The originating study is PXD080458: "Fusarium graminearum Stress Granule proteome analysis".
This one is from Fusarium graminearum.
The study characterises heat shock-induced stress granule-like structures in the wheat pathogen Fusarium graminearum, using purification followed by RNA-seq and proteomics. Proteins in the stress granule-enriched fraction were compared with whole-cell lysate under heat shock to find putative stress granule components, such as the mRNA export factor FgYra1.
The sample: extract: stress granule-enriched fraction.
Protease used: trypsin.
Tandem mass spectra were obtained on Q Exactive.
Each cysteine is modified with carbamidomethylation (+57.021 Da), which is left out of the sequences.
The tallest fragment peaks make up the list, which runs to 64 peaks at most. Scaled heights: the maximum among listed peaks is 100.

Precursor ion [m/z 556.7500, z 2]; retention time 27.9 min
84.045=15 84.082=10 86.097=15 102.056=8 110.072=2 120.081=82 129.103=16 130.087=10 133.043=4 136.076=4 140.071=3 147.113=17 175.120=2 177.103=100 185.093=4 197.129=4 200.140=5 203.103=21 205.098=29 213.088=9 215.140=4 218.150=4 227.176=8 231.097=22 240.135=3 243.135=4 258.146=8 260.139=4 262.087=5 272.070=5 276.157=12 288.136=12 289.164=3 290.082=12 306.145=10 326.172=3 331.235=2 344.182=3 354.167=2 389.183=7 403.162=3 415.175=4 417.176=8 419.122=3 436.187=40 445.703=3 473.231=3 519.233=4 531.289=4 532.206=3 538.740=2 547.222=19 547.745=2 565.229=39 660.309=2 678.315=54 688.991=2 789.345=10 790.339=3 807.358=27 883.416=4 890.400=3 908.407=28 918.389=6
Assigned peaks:
m/z 147.113: y1
m/z 276.157: y2
m/z 436.187: y3
m/z 565.229: y4
m/z 678.315: y5
m/z 807.358: y6
m/z 908.407: y7
m/z 205.098: b2
m/z 306.145: b3
m/z 129.103: y1-H2O
m/z 130.087: y1-NH3
m/z 258.146: y2-H2O
m/z 547.222: y4-H2O
m/z 660.309: y5-H2O
m/z 789.345: y6-H2O
m/z 890.400: y7-H2O
m/z 445.703: y7-H2O 2+
m/z 519.233: y8-H2O 2+
m/z 288.136: b3-H2O
m/z 417.176: b4-H2O
m/z 177.103: a2
m/z 547.745: p-H2O 2+
m/z 203.103: internal-TE-CO
m/z 213.088: internal-TE-H2O
m/z 215.140: internal-EI-CO
m/z 231.097: internal-TE
m/z 243.135: internal-EI
m/z 262.087: internal-EC-CO
m/z 272.070: internal-EC-H2O
m/z 290.082: internal-EC
m/z 326.172: internal-TEI-H2O
m/z 344.182: internal-TEI
m/z 403.162: internal-IEC
m/z 419.122: internal-ECE
m/z 532.206: internal-EIEC
m/z 84.045: Imm-E-H2O
m/z 84.082: Imm-K-NH3
m/z 86.097: Imm-L/I
m/z 102.056: Imm-E
m/z 120.081: Imm-F
m/z 133.043: Imm-C(cam)
Candidate: GFTEIECEK (prob. 99%)
Chemical formula: C47H73N11O18S
Error: -0.1 ppm
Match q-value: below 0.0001
From protein: CRAL-TRIO domain-containing protein (FUG_LOCUS18532, A0A2H3GPC8)
Position in protein: 48-56
Species: Gibberella zeae